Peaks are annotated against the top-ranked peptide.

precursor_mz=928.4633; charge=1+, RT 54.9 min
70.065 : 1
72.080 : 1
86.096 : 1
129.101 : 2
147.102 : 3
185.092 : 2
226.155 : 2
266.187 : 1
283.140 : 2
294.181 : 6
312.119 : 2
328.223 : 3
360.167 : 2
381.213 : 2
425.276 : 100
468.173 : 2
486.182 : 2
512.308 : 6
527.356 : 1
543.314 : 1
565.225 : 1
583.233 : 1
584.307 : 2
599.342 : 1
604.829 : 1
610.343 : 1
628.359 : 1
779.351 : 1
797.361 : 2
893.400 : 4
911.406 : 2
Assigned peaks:
m/z 328.223: y3 +PVL
m/z 425.276: y4 +P
m/z 512.308: y5 +S
m/z 599.342: y6 +S
m/z 797.361: b8
m/z 486.182: b5-H2O
m/z 583.233: b6-H2O
m/z 779.351: b8-H2O
m/z 185.092: int. SP
m/z 294.181: int. PPV
m/z 381.213: int. SPPV
m/z 70.065: immonium P
m/z 72.080: immonium V
m/z 86.096: immonium L/I
Possible sequences:
* EEASSPPVL, 99%
Calculated monoisotopic mass: 927.4549 Da
Explained intensity: 82%
Protein: Abnormal spindle-like microcephaly-associated protein (ASPM, Q8IZT6)
Organism: Homo sapiens
Precursor neutral mass: 927.456 Da

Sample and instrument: Sample source (organism): Homo sapiens. Sample conditions: strain: HMy2.C1R transfected with HLA-B*40:02; material: B lymphoblastoid cells; extract: HLA class I-bound peptides (W6/32 immunoaffinity, acid elution). Prep note: protease digestion skipped. MS instrument: Q Exactive | fragmentation: HCD.